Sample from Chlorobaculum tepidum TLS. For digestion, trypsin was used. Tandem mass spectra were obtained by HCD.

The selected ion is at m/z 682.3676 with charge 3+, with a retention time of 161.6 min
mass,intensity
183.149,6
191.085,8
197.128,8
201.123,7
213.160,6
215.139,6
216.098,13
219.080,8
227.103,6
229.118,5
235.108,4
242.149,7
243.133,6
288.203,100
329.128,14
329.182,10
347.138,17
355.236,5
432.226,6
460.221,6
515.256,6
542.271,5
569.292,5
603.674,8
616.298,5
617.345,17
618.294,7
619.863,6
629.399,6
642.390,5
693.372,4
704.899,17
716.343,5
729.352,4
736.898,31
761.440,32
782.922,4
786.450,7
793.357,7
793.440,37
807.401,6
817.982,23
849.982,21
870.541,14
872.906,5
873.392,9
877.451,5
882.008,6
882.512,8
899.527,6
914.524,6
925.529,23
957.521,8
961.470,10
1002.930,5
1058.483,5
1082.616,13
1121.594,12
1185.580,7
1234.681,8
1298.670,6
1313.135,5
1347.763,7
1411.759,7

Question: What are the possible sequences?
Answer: MSQLLSM(ox)RPDLQILDIR, firm

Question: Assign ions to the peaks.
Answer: a(2)+ at 191.085, internal LS at 201.123, internal SQ at 216.098, b(2)+ at 219.080, internal DL at 229.118, internal QL at 242.149, y(2)+ at 288.203, b(3)-H2O+ at 329.128, internal SQL at 329.182, b(3)+ at 347.138, internal QLL at 355.236, a(4)+ at 432.226, b(4)+ at 460.221, y(10)++ at 619.863, y(5)+ at 629.399, y(12)-CH4SO++ at 704.899, y(12)++ at 736.898, y(13)-CH4SO++ at 761.440, y(13)++ at 793.440, y(14)-CH4SO++ at 817.982, y(14)++ at 849.982, y(7)+ at 870.541, y(16)-CH4SO++ at 925.529, y(16)++ at 957.521, y(9)+ at 1082.616

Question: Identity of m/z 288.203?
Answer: What appears at m/z 288.203 is y(2)+, namely the last 2 residues (IR), charge 1+.